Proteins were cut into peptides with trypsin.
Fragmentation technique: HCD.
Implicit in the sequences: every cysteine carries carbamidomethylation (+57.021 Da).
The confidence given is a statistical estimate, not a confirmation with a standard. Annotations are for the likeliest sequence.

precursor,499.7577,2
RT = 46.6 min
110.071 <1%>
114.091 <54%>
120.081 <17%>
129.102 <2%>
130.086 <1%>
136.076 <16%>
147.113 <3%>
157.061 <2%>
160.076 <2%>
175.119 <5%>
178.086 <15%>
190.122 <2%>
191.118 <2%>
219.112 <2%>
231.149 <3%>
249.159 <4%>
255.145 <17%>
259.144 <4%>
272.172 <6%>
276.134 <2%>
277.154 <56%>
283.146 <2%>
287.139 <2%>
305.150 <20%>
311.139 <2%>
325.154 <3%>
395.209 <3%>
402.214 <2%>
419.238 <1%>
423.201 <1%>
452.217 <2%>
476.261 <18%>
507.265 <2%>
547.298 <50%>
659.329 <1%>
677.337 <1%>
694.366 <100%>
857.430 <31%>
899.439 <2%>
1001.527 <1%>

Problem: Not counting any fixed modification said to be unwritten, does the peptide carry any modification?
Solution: Yes, it bears acetylation on the N-terminus.

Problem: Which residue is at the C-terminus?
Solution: R = arginine.

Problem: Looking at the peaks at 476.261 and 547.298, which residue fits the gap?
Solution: The interval measures 71.037 and matches alanine (A), residue mass 71.037.

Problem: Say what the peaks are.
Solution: y(1) = 175.119 | y(2) = 272.172 | y(3) = 419.238 | y(4) = 476.261 | y(5) = 547.298 | y(6) = 694.366 | y(7) = 857.430 | b(2) = 305.150 | b(3) = 452.217 | y(2)-NH3 = 255.145 | y(3)-NH3 = 402.214 | y(6)-NH3 = 677.337 | b(2)-H2O = 287.139 | a(1) = 114.091 | a(2) = 277.154 | internal FA-CO = 191.118 | internal FA = 219.112 | internal FAG = 276.134 | internal YF-CO = 283.146 | internal YF = 311.139 | internal FAGF = 423.201 | imm(F) = 120.081 | imm(Y) = 136.076

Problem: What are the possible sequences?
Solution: (ac)-VYFAGFPR 99%

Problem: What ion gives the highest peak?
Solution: The peak at m/z 694.366 is the ion y(6), which here means the last 6 residues (FAGFPR), charge 1+.

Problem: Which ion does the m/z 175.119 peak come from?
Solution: At m/z 175.119 the ion is y(1), which denotes the last residue (R), charge 1+.